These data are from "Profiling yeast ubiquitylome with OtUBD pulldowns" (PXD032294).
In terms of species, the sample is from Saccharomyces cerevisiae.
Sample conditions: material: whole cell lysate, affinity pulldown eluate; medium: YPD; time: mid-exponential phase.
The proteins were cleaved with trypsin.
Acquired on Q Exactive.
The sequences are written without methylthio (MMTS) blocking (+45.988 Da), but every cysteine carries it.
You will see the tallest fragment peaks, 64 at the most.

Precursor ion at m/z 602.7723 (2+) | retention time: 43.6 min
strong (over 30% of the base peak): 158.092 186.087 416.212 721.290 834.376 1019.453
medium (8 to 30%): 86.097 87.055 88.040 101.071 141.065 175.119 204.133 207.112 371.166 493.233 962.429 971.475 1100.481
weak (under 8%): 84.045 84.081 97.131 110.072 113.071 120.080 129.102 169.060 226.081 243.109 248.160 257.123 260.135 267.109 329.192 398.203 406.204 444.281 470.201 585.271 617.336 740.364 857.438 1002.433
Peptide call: ANGQVHATDNR, carrying a sodium ion in place of a proton (+21.982 Da) at an undetermined site
Probability correct: 30%
Next best: something unlisted 70%
Measured neutral mass: 1203.530 Da
Interpreted peaks:
84.045,immonium Q-NH3
87.055,immonium N
101.071,immonium Q
110.072,immonium H
158.092,a2
169.060,b2-NH3
175.119,y1
186.087,b2
226.081,b3-NH3
243.109,b3
371.166,b4
834.376,y7
962.429,y8
1002.433,y9-NH3
1019.453,y9